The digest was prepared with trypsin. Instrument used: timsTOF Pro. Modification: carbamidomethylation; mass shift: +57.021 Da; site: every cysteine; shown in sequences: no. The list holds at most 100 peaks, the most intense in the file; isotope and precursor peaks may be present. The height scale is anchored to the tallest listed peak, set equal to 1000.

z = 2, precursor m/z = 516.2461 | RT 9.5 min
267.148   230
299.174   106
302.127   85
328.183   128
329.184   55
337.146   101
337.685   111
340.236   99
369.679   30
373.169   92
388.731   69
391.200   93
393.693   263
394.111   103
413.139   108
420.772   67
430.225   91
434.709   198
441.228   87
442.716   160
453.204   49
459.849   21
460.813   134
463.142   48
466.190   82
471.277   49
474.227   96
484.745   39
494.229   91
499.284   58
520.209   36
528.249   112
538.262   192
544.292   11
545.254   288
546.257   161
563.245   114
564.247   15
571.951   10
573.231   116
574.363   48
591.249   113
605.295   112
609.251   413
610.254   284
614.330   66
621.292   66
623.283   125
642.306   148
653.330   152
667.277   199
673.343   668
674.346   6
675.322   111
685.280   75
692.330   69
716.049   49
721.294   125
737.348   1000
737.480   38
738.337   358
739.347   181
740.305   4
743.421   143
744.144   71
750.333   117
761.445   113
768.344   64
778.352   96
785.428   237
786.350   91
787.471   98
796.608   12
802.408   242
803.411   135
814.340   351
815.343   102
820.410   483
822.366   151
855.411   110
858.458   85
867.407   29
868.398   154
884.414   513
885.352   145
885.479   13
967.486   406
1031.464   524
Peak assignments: 267.148 a2, 430.225 y4-CH4SO, 442.716 y7 2+, 494.229 y4, 538.262 b4, 545.254 y5-CH4SO, 546.257 y5-CH4SO 13C, 591.249 y5-H2O, 609.251 y5, 610.254 y5 13C, 667.277 b5-H2O, 737.348 y6, 786.350 a6, 814.340 b6, 815.343 b6 13C, 884.414 y7
Shortlist: {"FFKDM[+15.9949]EAK": "almost certain, 98%"}
Mods: oxidation on M5
Molecular formula: C47H70N10O14S
Explained intensity: 33%
Cleavages seen: 5 of 7
Neutral mass: 1030.478 Da
Order not fixed by the main ion series: M5-E6, A7-K8